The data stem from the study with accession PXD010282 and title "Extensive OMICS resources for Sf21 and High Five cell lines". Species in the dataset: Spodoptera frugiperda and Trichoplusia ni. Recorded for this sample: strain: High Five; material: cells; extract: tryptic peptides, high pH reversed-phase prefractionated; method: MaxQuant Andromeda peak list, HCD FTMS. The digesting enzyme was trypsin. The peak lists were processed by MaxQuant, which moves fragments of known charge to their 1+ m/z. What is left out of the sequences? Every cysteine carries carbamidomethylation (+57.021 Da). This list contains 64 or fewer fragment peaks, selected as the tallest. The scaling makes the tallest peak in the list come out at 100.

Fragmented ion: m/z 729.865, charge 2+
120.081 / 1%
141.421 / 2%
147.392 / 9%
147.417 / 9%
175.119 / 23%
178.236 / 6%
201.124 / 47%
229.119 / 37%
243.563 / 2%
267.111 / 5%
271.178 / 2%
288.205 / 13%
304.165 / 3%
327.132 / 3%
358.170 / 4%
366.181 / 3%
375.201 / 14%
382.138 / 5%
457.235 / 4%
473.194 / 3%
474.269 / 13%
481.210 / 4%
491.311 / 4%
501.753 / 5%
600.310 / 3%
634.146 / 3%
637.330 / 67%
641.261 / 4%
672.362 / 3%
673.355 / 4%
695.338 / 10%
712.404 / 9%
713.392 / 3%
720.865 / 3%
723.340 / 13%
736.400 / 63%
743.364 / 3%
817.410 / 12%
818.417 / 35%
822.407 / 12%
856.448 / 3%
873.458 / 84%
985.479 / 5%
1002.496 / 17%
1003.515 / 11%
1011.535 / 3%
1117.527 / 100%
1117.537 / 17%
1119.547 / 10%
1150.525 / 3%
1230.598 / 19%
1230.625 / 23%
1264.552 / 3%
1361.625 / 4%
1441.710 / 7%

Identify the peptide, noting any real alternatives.
DLIDEHVYVAER
P(correct): 99%

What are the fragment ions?
175.119 y1 | 304.165 y2 | 375.201 y3 | 474.269 y4 | 637.330 y5 | 736.400 y6 | 873.458 y7 | 1002.496 y8 | 501.753 y8^2 | 1117.527 y9 | 1230.598 y10 | 672.362 y11^2 | 229.119 b2 | 457.235 b4 | 723.340 b6 | 822.407 b7 | 985.479 b8 | 358.170 y3-NH3 | 856.448 y7-NH3 | 201.124 a2 | 695.338 a6 | 720.865 p-H2O^2 | 267.111 internal-EH | 366.181 internal-EHV | 382.138 internal-DEH

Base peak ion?
The ion y9 accounts for m/z 1117.527: the last 9 residues (DEHVYVAER), charge 1+.

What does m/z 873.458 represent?
At m/z 873.458: y7, corresponding to the last 7 residues (HVYVAER), charge 1+.

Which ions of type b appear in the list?
b2, b4, b6, b7 and b8.